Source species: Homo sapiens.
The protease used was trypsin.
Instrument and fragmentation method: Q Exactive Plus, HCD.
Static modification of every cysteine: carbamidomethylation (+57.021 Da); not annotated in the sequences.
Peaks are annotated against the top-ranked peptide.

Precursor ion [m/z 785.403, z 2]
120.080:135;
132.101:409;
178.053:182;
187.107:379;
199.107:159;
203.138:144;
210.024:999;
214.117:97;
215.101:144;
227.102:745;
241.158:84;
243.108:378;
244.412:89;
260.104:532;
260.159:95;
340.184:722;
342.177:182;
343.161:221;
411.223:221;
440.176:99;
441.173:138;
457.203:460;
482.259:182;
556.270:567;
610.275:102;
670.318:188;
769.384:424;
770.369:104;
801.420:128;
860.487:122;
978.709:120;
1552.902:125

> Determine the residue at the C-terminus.
Leucine or isoleucine, L/I.

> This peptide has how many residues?
The peptide has 16 residues.

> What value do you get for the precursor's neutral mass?
1568.791 Da; that is (m/z − 1.00728) times 2.

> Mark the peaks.
132.101 → y1
203.138 → y2
260.159 → y3
801.420 → y8
215.101 → b2
343.161 → b3
457.203 → b4
556.270 → b5
769.384 → b8
440.176 → b4-NH3
610.275 → b6-NH3
187.107 → a2
214.117 → internal AAA
260.104 → internal AMG
340.184 → internal PEL
342.177 → internal VQN
411.223 → internal APEL

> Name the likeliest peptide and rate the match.
DVQNVAAAPELAMGAL
Probability: 99%